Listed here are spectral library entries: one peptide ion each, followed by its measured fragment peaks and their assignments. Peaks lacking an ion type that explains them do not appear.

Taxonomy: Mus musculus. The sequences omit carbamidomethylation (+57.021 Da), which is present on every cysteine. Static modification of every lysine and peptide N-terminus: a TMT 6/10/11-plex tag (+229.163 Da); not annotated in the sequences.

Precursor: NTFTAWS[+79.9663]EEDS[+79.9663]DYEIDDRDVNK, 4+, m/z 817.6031
(230.171,100) = intact tag
(693.379,96) = b4
(488.276,84) = y6²⁺
(764.417,78) = b5
(159.092,73) = immonium W
(592.331,72) = b3
(445.262,71) = b2
(748.385,58) = y10²⁺
(120.081,53) = immonium F
(430.762,49) = y5²⁺
(376.277,46) = y1
(675.368,38) = b4-H2O
(344.214,33) = b1
(602.332,32) = y8²⁺
(490.320,32) = y2
(136.076,28) = immonium Y
(897.924,28) = y13-H3PO4²⁺
(589.389,27) = y3
(545.790,27) = y7²⁺
(666.853,25) = y9²⁺
(840.409,21) = y12-H3PO4²⁺
(564.336,21) = a3
(746.406,20) = b5-H2O
(417.267,20) = a2
(736.421,19) = a5
(704.417,19) = y4
(201.124,19) = internal ID-CO
(665.383,17) = a4
(1019.514,14) = b7-H3PO4
(229.119,12) = internal ID
(950.499,10) = b6
Reliability: firm, 99%

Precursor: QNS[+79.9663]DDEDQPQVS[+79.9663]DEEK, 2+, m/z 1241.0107
(230.171,100) = intact tag
(358.230,32) = b1
(376.277,28) = y1
(634.363,27) = y3
(1142.593,23) = y8-H3PO4
(771.350,20) = b5-H3PO4
(330.235,19) = a1
(472.273,17) = b2
(656.323,16) = b4-H3PO4
(505.320,15) = y2
(917.481,14) = y6-H3PO4
(818.412,13) = y5-H3PO4
(541.295,13) = b3-H3PO4
(616.352,11) = y3-H2O
(226.119,7) = internal QP
(749.390,7) = y4
(444.278,6) = a2
(900.393,6) = b6-H3PO4
(487.309,3) = y2-H2O
(1113.394,2) = b7
(869.327,2) = b5
Reliability: firm, 99%